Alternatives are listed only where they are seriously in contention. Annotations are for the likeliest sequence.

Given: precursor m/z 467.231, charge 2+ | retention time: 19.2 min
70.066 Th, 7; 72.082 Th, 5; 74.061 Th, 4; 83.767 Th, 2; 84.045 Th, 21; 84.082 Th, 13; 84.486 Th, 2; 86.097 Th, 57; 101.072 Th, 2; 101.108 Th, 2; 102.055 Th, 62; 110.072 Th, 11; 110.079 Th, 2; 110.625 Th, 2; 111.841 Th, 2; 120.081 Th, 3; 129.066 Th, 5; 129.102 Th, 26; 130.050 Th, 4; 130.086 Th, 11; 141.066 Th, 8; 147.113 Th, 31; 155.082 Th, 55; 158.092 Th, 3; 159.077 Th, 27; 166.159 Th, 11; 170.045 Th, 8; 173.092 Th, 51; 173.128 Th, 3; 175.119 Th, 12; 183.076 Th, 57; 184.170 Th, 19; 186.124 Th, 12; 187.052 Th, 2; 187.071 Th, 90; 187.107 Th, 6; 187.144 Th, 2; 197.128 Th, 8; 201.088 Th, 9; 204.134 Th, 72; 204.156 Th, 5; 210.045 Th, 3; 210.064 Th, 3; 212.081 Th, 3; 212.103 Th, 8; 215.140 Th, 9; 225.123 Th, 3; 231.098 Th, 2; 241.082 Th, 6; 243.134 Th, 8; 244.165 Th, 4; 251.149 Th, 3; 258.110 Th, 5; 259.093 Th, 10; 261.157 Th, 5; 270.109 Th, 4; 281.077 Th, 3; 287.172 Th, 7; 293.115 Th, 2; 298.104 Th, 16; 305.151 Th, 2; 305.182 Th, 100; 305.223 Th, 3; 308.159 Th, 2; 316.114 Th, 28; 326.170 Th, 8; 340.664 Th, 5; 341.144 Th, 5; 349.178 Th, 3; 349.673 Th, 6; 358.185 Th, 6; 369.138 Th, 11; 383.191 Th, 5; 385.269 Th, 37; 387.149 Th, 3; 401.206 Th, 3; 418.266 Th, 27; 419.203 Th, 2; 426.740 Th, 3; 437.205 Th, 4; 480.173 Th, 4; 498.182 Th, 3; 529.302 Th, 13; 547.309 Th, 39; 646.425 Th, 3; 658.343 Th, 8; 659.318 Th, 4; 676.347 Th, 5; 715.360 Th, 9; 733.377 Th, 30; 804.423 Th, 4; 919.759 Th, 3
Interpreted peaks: immonium T (74.061); immonium E-H2O (84.045); immonium K-NH3 (84.082); immonium L/I (86.097); int. AG-CO (101.072); immonium K (101.108); a1 (102.055); int. AG (129.066); y1-H2O (129.102); y1-NH3 (130.086); int. TG-H2O (141.066); y1 (147.113); int. TG (159.077); a2 (173.092); b2-H2O (183.076); y2-H2O (186.124); int. GE (187.071); y2-NH3 (187.107); int. IT-CO (187.144); int. IT-H2O (197.128); b2 (201.088); y2 (204.134); int. IT (215.140); int. EI-H2O (225.123); int. EE-CO (231.098); int. EE-H2O (241.082); int. EI (243.134); b3 (258.110); int. EE (259.093); y3-H2O (287.172); int. GEE-H2O (298.104); y3 (305.182); int. GEE (316.114); y7-H2O 2+ (358.185); b4-H2O (369.138); b4 (387.149); int. EITG (401.206); y4 (418.266); b5-H2O (498.182); y5-H2O (529.302); y5 (547.309); y6-H2O (658.343); y6-NH3 (659.318); y6 (676.347); y7-H2O (715.360); y7 (733.377); y8 (804.423)
Suggested sequence: EAGEEITGK (99%)
Molecular formula: C38H64N10O17
Calculated mass: 932.4451 Da
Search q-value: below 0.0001
Protein: MS Related Protein (nssp-41, Q9N3X4)
Protein positions: 53-61
Protein's organism: Caenorhabditis elegans
Residues whose order the peaks leave open: none

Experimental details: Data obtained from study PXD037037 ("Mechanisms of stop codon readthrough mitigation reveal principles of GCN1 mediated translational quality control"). The study's record names Caenorhabditis elegans and Homo sapiens. Proteolysis was carried out with trypsin. The measurements used Q Exactive HF as the mass spectrometer and HCD for fragmentation.